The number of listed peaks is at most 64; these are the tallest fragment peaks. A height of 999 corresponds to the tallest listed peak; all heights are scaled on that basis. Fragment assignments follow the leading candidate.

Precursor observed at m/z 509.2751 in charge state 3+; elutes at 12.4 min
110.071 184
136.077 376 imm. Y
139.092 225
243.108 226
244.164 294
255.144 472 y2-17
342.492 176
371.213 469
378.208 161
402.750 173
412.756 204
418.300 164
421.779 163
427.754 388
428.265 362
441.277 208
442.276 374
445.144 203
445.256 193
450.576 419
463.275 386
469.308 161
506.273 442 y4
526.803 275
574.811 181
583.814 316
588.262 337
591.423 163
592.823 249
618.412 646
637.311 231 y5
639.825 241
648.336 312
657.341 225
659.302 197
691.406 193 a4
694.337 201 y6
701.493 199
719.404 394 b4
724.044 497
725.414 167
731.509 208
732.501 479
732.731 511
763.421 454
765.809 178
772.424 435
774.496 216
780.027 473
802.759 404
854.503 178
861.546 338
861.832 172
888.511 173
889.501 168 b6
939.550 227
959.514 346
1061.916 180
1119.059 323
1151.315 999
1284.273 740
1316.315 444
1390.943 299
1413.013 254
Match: [+304.2071]-FD[-18.0106]GILGMAYPR
Estimated confidence: 30%
Measured neutral mass: 1524.803 Da

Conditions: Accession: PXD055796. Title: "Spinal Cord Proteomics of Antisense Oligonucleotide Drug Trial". Sample species: Homo sapiens. Sample details: run type: fraction series; material: spinal cord tissue; extract: high-pH reversed-phase peptide fraction; fraction: 25. Cleaved with trypsin. Note that the data were acquired on Orbitrap Astral with HCD fragmentation.